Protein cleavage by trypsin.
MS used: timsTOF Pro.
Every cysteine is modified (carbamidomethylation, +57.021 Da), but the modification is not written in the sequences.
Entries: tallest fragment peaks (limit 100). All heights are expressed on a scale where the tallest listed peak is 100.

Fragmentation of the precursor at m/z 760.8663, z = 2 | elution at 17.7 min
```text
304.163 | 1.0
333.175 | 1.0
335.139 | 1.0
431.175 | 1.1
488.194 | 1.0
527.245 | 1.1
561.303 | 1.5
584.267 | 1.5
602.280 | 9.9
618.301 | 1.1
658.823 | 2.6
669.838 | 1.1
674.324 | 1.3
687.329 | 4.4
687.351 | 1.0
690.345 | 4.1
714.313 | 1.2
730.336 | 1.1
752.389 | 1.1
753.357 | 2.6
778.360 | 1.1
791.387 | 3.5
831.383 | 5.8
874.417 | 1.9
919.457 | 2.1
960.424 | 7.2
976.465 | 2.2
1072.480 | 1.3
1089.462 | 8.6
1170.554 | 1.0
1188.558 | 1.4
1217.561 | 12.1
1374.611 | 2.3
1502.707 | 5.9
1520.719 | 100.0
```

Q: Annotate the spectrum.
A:
y_3 +GEK: 333.18
y_6 +GPD: 602.28
y_7 +Q: 730.34
y_8 +T: 831.38
y_9 +E: 960.42
y_10 +E: 1089.46
y_11 +K: 1217.56
y_12++ +V: 658.82
y_13++ +G: 687.33
b_3 +FGV: 304.16
b_5 +KE: 561.30
b_6 +E: 690.35
b_7 +T: 791.39
b_8 +Q: 919.46
b_9 +G: 976.47
b_11 +PD: 1188.56
b_13 +GE: 1374.61
y_4-NH3: 431.18
y_5-H2O: 527.25
y_6-H2O: 584.27
b_11-H2O: 1170.55
precursor: 1520.72

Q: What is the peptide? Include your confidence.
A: FGVKEETQGPDGEK
ID confidence: 99%

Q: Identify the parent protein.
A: Complement C4B (Chido/Rodgers blood group) (c4b, A0A674E8Q3, Salmo trutta), residues 268 to 281 (not unique: other genes encoding it, 1).

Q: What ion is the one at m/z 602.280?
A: Peak m/z 602.280 -> y_6: the last 6 residues (GPDGEK), charge 1+.

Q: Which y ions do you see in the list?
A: y3, y6, y7, y8, y9, y10, y11, y12 and y13.

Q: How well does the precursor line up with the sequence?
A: Compared with the calculated m/z (760.8650), the error amounts to +1.7 ppm.